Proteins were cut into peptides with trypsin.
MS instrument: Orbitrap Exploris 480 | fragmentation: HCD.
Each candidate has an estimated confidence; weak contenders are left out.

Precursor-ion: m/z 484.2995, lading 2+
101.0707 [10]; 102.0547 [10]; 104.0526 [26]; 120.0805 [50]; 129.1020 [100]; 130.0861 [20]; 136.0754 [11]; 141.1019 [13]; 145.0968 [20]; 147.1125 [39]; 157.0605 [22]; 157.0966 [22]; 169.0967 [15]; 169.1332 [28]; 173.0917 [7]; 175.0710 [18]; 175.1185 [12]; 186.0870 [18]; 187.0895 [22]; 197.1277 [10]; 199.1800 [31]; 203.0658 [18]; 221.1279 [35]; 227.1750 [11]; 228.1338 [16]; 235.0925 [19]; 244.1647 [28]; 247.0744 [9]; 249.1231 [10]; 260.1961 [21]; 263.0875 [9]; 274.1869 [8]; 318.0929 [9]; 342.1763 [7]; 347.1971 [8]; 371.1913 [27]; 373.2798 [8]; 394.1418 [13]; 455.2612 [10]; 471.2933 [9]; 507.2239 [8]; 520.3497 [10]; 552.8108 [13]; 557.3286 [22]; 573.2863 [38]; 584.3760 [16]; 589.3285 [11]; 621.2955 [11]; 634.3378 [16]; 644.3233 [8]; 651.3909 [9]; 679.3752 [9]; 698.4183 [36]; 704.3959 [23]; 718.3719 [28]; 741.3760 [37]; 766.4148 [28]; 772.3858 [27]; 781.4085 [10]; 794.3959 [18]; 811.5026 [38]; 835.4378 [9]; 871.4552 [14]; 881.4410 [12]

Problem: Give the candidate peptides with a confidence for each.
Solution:
#1 GVLNINLPK (confidence 99%)

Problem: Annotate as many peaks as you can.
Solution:
129.10	a2
147.11	y1
811.50	y7
698.42	y6
244.16	y2
157.10	b2
130.09	y1-NH3
584.38	y5
455.26	int LNIN
471.29	y4
342.18	int NIN

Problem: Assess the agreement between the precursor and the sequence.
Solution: By calculation the m/z is 484.3004, which means an error of -1.8 ppm.

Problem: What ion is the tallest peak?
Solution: The peak at m/z 129.1020 comes from a2, that is, the first 2 residues (GV), charge 1+, minus CO.